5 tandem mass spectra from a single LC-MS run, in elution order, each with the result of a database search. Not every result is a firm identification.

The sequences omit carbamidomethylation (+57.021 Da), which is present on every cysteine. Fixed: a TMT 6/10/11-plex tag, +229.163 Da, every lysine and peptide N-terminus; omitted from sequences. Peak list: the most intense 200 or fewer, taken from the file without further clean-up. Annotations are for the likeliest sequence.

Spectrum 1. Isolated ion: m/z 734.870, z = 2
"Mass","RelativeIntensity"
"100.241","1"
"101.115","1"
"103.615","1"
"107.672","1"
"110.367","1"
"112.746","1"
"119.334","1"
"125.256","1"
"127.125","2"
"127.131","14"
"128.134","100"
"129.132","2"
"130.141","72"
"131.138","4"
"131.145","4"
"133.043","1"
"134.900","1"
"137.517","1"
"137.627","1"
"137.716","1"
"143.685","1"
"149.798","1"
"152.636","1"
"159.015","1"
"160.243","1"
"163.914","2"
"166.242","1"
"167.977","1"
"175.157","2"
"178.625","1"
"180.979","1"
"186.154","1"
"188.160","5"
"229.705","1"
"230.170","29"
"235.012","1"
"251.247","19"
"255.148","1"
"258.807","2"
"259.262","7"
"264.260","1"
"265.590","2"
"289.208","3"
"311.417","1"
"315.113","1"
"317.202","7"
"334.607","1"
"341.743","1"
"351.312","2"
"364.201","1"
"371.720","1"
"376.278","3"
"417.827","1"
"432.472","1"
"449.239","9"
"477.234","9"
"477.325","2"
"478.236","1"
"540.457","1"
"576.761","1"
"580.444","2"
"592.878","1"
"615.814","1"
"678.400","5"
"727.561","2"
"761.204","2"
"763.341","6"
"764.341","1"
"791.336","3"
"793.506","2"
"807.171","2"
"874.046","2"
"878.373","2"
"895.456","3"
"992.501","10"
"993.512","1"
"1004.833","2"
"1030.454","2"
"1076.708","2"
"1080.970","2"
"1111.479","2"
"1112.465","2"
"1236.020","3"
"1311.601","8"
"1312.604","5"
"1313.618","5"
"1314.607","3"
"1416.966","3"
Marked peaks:
  376.28 y1
  477.33 y2
  678.40 y4
  895.46 y6
  992.50 y7
  317.20 b1
  477.23 b2
  791.34 b5
  878.37 b6
  289.21 a1
  449.24 a2
  763.34 a5
  315.11 int(CPG)
  133.04 C(cam) immonium
  230.17 cleaved tag
  127.13 reporter
  127.13 reporter
  128.13 reporter
  129.13 reporter
  130.14 reporter
  131.14 reporter
  131.15 reporter
  478.24 b2+i
  764.34 a5+i
  993.51 y7+i
Call: SCPGCSNTK - fairly high, 90%
PTMs: only the fixed ones | Elemental formula: C53[13C]8H103N15[15N]2O20S2 | Order not shown by the fragments: G4-C5

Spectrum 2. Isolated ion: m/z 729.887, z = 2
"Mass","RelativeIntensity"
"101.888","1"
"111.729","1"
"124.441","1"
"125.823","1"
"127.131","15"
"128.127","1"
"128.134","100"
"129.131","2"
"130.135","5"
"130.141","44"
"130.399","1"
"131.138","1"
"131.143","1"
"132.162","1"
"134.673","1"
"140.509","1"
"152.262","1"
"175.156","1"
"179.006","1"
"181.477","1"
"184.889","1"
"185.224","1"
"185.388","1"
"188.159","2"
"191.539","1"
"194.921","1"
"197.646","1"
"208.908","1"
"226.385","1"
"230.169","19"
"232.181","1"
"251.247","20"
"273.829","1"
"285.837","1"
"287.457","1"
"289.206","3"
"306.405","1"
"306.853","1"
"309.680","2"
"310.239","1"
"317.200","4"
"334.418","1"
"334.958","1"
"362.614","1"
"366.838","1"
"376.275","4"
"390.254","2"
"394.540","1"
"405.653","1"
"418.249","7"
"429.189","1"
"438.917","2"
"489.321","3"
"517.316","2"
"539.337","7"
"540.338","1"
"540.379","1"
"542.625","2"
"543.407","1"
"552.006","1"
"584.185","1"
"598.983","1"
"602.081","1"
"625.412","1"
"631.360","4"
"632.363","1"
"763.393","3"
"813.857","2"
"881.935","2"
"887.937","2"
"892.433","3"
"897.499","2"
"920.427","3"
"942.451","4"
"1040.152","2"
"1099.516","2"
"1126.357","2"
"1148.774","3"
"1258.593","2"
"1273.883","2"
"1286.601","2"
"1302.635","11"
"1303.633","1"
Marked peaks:
  376.28 y1
  539.34 y2
  942.45 y5
  317.20 b1
  418.25 b2
  517.32 b3
  631.36 b4
  920.43 b6
  289.21 a1
  390.25 a2
  489.32 a3
  892.43 a6
  230.17 cleaved tag
  127.13 reporter
  128.13 reporter
  128.13 reporter
  129.13 reporter
  130.14 reporter
  130.14 reporter
  131.14 reporter
  131.14 reporter
  540.34 y2+i
  632.36 b4+i
Call: STVNCEYK - medium, 80%

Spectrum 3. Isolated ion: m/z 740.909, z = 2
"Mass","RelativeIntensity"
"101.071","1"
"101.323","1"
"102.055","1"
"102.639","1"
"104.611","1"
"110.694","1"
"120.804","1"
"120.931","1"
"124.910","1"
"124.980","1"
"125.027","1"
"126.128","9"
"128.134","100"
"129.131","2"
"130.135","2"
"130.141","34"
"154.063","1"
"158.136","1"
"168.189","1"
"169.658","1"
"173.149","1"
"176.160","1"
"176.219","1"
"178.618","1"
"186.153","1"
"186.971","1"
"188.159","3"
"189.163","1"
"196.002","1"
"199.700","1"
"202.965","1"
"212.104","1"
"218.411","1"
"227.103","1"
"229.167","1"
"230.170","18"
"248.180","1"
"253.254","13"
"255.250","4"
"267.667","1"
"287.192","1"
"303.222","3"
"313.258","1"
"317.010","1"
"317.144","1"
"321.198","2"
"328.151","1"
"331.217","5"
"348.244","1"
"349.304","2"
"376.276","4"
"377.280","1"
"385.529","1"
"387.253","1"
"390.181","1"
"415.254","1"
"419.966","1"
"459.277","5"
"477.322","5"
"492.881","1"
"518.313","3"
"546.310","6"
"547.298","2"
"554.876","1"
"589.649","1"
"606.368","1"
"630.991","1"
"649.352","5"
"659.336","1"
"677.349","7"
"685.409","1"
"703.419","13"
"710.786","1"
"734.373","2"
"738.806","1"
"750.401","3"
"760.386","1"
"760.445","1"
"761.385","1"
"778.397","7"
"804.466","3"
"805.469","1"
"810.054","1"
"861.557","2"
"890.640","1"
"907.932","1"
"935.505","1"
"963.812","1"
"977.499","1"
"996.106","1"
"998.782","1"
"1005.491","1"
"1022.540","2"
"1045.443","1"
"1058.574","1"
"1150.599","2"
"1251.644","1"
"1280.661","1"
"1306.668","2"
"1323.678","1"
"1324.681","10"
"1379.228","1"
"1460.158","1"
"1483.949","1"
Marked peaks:
  376.28 y1
  477.32 y2
  606.37 y3
  703.42 y4
  804.47 y5
  935.51 y6
  1022.54 y7
  1150.60 y8
  331.22 b1
  459.28 b2
  546.31 b3
  677.35 b4
  778.40 b5
  685.41 y4-H2O
  659.34 b4-H2O
  760.39 b5-H2O
  303.22 a1
  518.31 a3
  649.35 a4
  750.40 a5
  227.10 int(PE)
  328.15 int(TPE)
  101.07 Q immonium
  102.06 E immonium
  230.17 cleaved tag
  126.13 reporter
  128.13 reporter
  129.13 reporter
  130.14 reporter
  130.14 reporter
  377.28 y1+i
  761.39 b5-H2O+i
  805.47 y5+i
Call: TQSMTPETK - high, 99%
PTMs: only the fixed ones | Elemental formula: C57[13C]8H111N13[15N]2O21S | Order not shown by the fragments: none

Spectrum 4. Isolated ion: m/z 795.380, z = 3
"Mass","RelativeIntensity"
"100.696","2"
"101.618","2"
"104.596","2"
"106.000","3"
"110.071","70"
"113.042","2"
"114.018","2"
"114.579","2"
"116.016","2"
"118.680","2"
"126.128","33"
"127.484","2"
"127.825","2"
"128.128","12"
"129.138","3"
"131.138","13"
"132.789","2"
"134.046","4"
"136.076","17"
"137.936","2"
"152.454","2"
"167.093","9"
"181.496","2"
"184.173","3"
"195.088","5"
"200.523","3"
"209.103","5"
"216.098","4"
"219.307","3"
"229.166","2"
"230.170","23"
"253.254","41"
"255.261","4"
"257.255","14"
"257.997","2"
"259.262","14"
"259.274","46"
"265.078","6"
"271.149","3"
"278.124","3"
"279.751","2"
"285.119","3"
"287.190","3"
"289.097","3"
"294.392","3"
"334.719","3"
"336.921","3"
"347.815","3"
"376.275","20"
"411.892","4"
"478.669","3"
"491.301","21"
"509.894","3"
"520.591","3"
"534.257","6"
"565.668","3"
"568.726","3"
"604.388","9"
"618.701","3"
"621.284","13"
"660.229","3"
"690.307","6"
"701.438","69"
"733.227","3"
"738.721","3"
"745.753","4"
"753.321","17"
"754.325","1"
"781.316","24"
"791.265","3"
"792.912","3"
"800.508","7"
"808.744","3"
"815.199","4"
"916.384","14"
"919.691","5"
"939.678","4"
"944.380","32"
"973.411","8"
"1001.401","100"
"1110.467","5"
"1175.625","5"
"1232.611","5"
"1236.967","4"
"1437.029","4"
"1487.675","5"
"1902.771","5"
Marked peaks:
  376.28 y1
  491.30 y2
  604.39 y3
  701.44 y4
  800.51 y5
  1175.63 y8
  287.19 b1
  534.26 b3
  621.28 b4
  781.32 b5
  944.38 b6
  1001.40 b7
  753.32 a5
  916.38 a6
  973.41 a7
  167.09 int(GH-CO)
  195.09 int(GH)
  209.10 int(HA)
  216.10 int(SQ)
  289.10 int(QC)
  110.07 H immonium
  136.08 Y immonium
  230.17 cleaved tag
  126.13 reporter
  128.13 reporter
  129.14 reporter
  131.14 reporter
  754.33 a5+i
Call: GSCSCYGHASQCVPIDK - high, 99%
PTMs: only the fixed ones | Elemental formula: C93[13C]8H160N26[15N]2O32S3 | Order not shown by the fragments: S2-C3, H8-A9, S10-C12

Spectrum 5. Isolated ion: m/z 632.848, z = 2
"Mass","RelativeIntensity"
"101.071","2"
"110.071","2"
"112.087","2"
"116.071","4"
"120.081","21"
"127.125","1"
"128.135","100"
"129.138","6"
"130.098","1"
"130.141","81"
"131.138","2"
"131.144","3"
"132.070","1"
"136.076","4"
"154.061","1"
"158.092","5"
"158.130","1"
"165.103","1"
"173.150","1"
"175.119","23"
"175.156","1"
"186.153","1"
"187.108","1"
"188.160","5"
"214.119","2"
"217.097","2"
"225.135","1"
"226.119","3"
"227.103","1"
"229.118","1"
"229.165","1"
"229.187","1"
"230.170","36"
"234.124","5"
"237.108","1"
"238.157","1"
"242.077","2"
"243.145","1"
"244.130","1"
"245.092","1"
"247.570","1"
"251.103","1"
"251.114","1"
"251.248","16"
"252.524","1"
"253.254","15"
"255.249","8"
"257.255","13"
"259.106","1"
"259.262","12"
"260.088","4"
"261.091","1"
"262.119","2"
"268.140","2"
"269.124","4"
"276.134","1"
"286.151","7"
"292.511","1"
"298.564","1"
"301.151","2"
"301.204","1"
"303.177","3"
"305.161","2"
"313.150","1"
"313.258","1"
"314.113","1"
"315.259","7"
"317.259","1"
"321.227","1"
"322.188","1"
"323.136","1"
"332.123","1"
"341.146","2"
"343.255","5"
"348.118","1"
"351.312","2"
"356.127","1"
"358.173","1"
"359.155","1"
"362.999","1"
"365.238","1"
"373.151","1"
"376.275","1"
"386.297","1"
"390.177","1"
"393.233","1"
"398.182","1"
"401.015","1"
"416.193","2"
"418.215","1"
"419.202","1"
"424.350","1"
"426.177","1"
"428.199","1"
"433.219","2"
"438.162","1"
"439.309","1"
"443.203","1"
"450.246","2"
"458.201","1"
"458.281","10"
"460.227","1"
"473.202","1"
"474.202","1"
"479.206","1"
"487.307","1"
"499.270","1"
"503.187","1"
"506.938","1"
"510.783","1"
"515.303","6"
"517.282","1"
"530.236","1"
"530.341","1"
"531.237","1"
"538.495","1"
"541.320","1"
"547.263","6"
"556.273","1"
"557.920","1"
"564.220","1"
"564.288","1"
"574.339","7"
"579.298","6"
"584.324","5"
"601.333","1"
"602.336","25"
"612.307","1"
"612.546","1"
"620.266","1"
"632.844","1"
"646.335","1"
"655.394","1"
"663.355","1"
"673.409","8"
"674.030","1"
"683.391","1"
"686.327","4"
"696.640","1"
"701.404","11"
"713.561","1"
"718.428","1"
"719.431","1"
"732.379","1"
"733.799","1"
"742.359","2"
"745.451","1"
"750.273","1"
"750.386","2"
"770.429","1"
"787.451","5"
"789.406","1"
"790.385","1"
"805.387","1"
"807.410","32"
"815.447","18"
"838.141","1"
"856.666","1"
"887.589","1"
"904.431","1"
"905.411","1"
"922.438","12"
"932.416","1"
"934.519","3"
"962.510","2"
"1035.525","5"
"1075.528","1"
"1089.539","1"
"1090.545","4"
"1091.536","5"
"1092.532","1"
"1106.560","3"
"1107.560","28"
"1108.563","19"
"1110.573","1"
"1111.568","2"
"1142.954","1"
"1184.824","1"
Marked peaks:
  175.12 y1
  303.18 y2
  450.25 y3
  564.29 y4
  663.36 y5
  750.39 y6
  807.41 y7
  922.44 y8
  343.26 b1
  458.28 b2
  515.30 b3
  602.34 b4
  701.40 b5
  815.45 b6
  962.51 b7
  158.09 y1-NH3
  286.15 y2-NH3
  433.22 y3-NH3
  547.26 y4-NH3
  646.34 y5-NH3
  732.38 y6-H2O
  789.41 y7-H2O
  790.39 y7-NH3
  904.43 y8-H2O
  905.41 y8-NH3
  584.32 b4-H2O
  683.39 b5-H2O
  315.26 a1
  487.31 a3
  574.34 a4
  673.41 a5
  787.45 a6
  934.52 a7
  632.84 precursor^2
  187.11 int(SV)
  214.12 int(VN)
  226.12 int(GSV-H2O)
  234.12 int(NF-CO)
  242.08 int(DGS-H2O)
  244.13 int(GSV)
  260.09 int(DGS)
  262.12 int(NF)
  276.13 int(FQ)
  301.15 int(SVN)
  358.17 int(GSVN)
  359.16 int(DGSV)
  390.18 int(NFQ)
  101.07 Q immonium
  112.09 R-NH3 immonium
  120.08 F immonium
  230.17 cleaved tag
  127.13 reporter
  128.14 reporter
  129.14 reporter
  130.14 reporter
  131.14 reporter
  131.14 reporter
  261.09 int(DGS)+i
Call: LDGSVNFQR - low, 50%; or IDGSVNFQR - low, 50%
Mass alone cannot separate the I and L versions.

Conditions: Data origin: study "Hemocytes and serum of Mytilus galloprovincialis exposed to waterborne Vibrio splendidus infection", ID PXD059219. The biological source of the sample is Mytilus galloprovincialis. Protease used: trypsin. Instrument for these spectra: LTQ Orbitrap Elite.